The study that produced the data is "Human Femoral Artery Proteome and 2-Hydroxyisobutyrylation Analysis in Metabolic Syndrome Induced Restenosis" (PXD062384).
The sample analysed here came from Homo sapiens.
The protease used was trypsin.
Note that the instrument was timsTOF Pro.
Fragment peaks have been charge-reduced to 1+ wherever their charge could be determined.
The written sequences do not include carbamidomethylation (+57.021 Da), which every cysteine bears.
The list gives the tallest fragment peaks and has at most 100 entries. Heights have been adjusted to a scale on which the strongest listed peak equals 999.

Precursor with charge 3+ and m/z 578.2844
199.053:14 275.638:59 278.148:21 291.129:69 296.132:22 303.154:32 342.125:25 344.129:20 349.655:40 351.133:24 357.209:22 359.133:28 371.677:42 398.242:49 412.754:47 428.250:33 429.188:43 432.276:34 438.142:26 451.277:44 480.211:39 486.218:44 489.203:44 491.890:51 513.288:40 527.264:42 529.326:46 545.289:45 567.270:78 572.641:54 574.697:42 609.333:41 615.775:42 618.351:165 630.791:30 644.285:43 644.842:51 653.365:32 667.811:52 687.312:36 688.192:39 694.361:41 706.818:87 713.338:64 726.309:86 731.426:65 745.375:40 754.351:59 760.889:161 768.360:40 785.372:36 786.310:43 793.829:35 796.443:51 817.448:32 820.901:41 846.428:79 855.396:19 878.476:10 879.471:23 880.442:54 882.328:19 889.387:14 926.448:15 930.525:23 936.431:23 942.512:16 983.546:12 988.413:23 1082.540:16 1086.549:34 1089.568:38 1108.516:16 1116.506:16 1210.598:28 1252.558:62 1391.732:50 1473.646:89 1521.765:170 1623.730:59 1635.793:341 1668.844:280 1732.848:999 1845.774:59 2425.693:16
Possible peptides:
* PDESSKPNM[+15.9949]IDAATLK | confident
Modifications: oxidation on M9
Theoretical neutral mass: 1731.8349 Da
Precursor error: -2.0 ppm
Backbone bonds with an ion: 11 of 15
Protein's organism: Homo sapiens
Precursor neutral mass: 1731.831 Da
Peptide ends: one end was not made by the enzyme
Residues the ladder does not order: P7-N8, A13-T14, L15-K16
Annotated peaks:
mz,ion
1732.85,precursor
1635.79,y15
618.35,y6
760.89,y14(2+)
1473.65,b14
731.43,y7
1391.73,y13
545.29,y10(2+)
644.29,b6
615.78,b11(2+)
609.33,y11(2+)
513.29,y10-CH4SO(2+)
1089.57,y10
785.37,b15-NH3(2+)
432.28,y4
342.13,b3
357.21,y7-H2O(2+)
855.40,b8
878.48,y8